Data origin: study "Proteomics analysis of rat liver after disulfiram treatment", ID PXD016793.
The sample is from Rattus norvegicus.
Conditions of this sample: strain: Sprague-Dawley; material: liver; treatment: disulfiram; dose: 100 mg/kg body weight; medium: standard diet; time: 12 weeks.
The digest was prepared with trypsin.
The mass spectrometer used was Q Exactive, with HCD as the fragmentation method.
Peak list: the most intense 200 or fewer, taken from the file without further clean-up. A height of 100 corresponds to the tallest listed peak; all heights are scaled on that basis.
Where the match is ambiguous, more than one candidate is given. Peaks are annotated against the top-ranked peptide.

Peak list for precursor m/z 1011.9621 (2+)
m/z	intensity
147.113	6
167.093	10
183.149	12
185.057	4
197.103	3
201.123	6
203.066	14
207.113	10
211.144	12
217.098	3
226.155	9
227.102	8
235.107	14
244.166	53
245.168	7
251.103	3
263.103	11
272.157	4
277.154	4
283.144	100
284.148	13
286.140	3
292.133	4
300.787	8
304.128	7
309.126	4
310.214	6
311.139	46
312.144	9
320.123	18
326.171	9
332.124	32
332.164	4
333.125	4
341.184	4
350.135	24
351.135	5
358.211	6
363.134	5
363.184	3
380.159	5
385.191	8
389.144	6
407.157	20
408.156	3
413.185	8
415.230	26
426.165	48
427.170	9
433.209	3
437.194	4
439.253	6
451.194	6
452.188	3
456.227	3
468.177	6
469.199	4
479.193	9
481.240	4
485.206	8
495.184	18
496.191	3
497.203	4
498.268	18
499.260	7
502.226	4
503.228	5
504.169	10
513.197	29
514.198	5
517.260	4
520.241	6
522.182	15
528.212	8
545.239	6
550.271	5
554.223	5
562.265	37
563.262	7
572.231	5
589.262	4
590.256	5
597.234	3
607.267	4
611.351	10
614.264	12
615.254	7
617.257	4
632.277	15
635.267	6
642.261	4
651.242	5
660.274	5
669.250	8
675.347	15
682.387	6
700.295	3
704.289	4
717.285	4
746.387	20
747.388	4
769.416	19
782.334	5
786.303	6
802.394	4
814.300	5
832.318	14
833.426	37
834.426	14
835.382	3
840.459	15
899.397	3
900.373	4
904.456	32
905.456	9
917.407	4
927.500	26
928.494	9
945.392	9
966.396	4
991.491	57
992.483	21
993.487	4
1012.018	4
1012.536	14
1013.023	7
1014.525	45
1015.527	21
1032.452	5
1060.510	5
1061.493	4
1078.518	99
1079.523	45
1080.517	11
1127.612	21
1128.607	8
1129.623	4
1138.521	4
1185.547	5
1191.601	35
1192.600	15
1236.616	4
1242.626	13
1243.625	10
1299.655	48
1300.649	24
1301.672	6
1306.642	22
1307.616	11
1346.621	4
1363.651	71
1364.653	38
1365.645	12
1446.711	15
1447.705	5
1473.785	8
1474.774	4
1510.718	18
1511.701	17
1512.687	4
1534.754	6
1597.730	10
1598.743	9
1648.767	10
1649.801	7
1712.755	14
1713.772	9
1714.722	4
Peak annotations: y1 (147.113), y2 (244.166), y3 (358.211), y4 (415.230), y5 (562.265), y6 (675.347), y7 (746.387), y8 (833.426), y9 (904.456), y10 (991.491), y11 (1078.518), y12 (1191.601), y13 (1306.642), y14 (1363.651), y15 (1510.718), b2 (311.139), b3 (426.165), b4 (513.197), b5 (660.274), b6 (717.285), b7 (832.318), b8 (945.392), y2-H2O (226.155), y3-NH3 (341.184), y5-CH4SO (498.268), y5-NH3 (545.239), y6-CH4SO (611.351), y7-CH4SO (682.387), y8-CH4SO (769.416), y9-CH4SO (840.459), y11-CH4SO (1014.525), y11-H2O (1060.510), y11-NH3 (1061.493), y12-CH4SO (1127.612), y13-CH4SO (1242.626), y14-CH4SO (1299.655), y14-NH3 (1346.621), b3-H2O (408.156), b4-H2O (495.184), b5-H2O (642.261), b7-H2O (814.300), a2 (283.144), a4 (485.206), a8 (917.407), internal DS-H2O (185.057), internal LS (201.123), internal DS (203.066), internal SF-CO (207.113), internal SF-H2O (217.098), internal SF (235.107), internal FD (263.103), internal GDL (286.140), internal FGD (320.123), internal FDS-H2O (332.124), internal AIM[Oxidation] (332.164), internal FDS (350.135), internal DSFG (407.157), internal FGDL (433.209), internal FDSF (497.203), y2 iso1 (245.168), a2 iso1 (284.148), b2 iso1 (312.144), internal FDS-H2O iso1 (333.125), internal FDS iso1 (351.135), b3 iso1 (427.170), b4-H2O iso1 (496.191), b4 iso1 (514.198), y7 iso1 (747.388), y8 iso1 (834.426), y9 iso1 (905.456), y11-CH4SO iso1 (1015.527), y11 iso1 (1079.523), y11 iso2 (1080.517), y12-CH4SO iso1 (1128.607), y12 iso1 (1192.600), y13-CH4SO iso1 (1243.625), y14-CH4SO iso1 (1300.649), y14 iso1 (1364.653), y14 iso2 (1365.645)
Top candidate: YFDSFGDLSSASAIM[Oxidation]GNPK (prob. 0.99)
Modifications: oxidation on M15; Calculated monoisotopic mass: 2021.9041 Da; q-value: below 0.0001; Neutral mass: 2021.910 Da; Order not shown by the fragments: Y1-F2